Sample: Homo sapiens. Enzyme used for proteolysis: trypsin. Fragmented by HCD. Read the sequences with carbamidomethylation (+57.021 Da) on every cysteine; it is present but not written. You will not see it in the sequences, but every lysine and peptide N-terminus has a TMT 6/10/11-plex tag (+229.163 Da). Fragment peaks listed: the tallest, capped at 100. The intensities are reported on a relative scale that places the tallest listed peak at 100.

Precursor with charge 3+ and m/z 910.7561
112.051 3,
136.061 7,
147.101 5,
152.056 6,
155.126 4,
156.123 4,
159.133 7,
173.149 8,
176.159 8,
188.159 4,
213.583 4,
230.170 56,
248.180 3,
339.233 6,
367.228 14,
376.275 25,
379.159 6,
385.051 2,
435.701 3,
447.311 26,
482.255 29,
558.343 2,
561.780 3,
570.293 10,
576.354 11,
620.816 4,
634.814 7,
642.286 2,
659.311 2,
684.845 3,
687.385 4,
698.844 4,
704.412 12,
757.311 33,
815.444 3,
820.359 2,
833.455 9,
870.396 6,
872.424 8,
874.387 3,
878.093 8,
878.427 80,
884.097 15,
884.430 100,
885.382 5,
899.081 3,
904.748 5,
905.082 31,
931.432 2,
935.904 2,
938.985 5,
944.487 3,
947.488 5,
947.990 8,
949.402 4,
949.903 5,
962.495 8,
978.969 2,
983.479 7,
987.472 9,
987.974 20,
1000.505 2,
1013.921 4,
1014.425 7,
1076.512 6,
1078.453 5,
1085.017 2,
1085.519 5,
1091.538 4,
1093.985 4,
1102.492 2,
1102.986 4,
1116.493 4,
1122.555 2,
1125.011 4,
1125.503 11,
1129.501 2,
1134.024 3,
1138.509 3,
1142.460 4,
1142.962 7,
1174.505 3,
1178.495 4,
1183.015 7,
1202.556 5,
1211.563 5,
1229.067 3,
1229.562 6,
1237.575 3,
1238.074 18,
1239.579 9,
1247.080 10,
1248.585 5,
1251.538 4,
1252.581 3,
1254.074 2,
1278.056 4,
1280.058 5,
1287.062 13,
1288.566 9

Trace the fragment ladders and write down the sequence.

Converting the precursor at m/z 910.7561 (3+) to neutral mass gives 2729.246 Da.

y ladder from the C-terminus, baseline water + proton = 19.018:
y1 376.275: +357.257 = K(+229.16)
y2 447.311: +71.036 = A
y3 576.354: +129.043 = E
y4 704.412: +128.058 = Q
y5 833.455: +129.043 = E
y6 962.495: +129.040 = E
y7 1091.538: +129.043 = E
MH+ minus the last y ion: 1638.72 = a stretch of undetermined residues

b series, N-terminal residue first, counted from a proton (1.007):
b1 367.228: +366.221 = H with the terminal +229.16
b2 482.255: +115.027 = D
b3 642.286: +160.031 = C(+57.02)
b4 757.311: +115.025 = D
b5 870.396: +113.085 = L/I
b6 983.479: +113.083 = L/I

Joining the ladders at b 983.479 and y 1091.538: 656.24 = a stretch of undetermined residues

Sequence with mass gaps: HDCDLL<656.24>EEEQEAK. I and L are not distinguished.

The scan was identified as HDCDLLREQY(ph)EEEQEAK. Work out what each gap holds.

656.24: REQY(ph), 656.232 by calculation
Whole peptide: calculated 2729.241 Da, measured 2729.246.

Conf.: firm, 99%
Assignments:
y1: 376.275
y2: 447.311
y3: 576.354
y4: 704.412
y5: 833.455
y6: 962.495
y7: 1091.538
y11^2: 874.387
y13^2: 987.472
b1: 367.228
b2: 482.255
b3: 642.286
b4: 757.311
b4^2: 379.159
b5: 870.396
b5^2: 435.701
b6: 983.479
b7^2: 570.293
b8^2: 634.814
b9^2: 698.844
b10^2: 820.359
b12^2: 949.402
b13^2: 1013.921
y3-H2O: 558.343
y4-NH3: 687.385
y5-H2O: 815.444
y6-H2O: 944.487
y15-NH3^2: 1116.493
b7-NH3: 1122.555
b7-NH3^2: 561.780
a1: 339.233
precursor-H3PO4^3: 878.093
precursor-H2O^3: 904.748
precursor-NH3^3: 905.082
whole tag: 230.170
b12^2 isotope: 949.903
y13^2 isotope: 987.974
b13^2 isotope: 1014.425